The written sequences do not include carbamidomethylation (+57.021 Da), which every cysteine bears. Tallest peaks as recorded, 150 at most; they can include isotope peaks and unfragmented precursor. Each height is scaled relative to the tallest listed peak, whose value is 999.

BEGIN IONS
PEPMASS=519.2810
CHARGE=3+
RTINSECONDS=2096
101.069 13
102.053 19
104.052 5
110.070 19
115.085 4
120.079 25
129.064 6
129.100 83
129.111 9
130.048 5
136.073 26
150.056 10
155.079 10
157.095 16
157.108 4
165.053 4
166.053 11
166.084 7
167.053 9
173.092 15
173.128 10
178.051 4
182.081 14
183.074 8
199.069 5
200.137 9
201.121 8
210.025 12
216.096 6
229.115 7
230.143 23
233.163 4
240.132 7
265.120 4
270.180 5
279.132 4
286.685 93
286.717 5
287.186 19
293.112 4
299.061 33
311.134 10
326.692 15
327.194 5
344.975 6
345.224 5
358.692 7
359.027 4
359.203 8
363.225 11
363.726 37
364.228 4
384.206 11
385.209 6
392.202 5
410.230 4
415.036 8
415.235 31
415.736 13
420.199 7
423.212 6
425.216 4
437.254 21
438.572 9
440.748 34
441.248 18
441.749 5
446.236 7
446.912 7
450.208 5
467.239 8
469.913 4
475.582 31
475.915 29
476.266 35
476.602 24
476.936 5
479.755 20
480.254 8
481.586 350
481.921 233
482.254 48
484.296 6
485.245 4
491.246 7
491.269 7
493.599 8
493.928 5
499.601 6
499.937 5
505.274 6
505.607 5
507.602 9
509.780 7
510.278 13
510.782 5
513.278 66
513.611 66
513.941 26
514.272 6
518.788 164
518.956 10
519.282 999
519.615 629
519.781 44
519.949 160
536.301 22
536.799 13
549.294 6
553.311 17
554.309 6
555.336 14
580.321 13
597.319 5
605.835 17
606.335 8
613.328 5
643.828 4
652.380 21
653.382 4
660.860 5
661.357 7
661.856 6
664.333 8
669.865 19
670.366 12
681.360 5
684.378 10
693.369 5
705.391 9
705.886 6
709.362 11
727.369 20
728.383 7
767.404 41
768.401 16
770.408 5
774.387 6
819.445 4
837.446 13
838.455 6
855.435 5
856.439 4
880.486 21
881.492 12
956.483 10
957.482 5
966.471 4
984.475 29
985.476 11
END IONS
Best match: EAQRLEQEARGRL (prob. 99%)
Molecular formula: C63H110N24O22; Monoisotopic mass: 1554.8227 Da; Error: -1.0 ppm; Intensity explained: 57%; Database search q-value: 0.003; From protein: Major vault protein (MVP, Q14764); Species: Homo sapiens; Peptide ends: one end was not made by the enzyme
Matched peaks:
  345.224 y3
  286.685 y5++
  415.235 y7++
  479.755 y8++
  536.301 y9++
  476.266 y12+++
  485.245 b4
  727.369 b6
  855.435 b7
  984.475 b8
  484.296 y4-NH3
  555.336 y5-NH3
  684.378 y6-NH3
  605.835 y10-NH3++
  669.865 y11-NH3++
  705.391 y12-NH3++
  183.074 b2-H2O
  311.134 b3-H2O
  467.239 b4-H2O
  580.321 b5-H2O
  709.362 b6-H2O
  966.471 b8-H2O
  102.053 a1
  173.092 a2
  956.483 a8
  513.278 p-H2O+++
  519.282 p+++
  101.069 imm Q
  287.186 y5++ isotope
  415.736 y7++ isotope
  476.602 y12+++ isotope
  476.936 y12+++ 2nd isotope
  480.254 y8++ isotope
  513.611 p-H2O+++ isotope
  513.941 p-H2O+++ 2nd isotope
  514.272 p-H2O+++ 3rd isotope
  519.615 p+++ isotope
  519.949 p+++ 2nd isotope
  536.799 y9++ isotope
  606.335 y10-NH3++ isotope
  670.366 y11-NH3++ isotope
  705.886 y12-NH3++ isotope
  856.439 b7 isotope
  957.482 a8 isotope
  985.476 b8 isotope

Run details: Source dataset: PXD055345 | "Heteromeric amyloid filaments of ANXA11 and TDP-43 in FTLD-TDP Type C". Organism(s): Homo sapiens. Conditions of this sample: material: prefrontal cortex, sarkosyl-insoluble filament extract; clinical group: FTLD-TDP type C; extract: sarkosyl-insoluble, chymotrypsin digest; fraction: 2. Cleavage enzyme: chymotrypsin. The fragmentation method was HCD, and the measurements were made on Q Exactive Plus.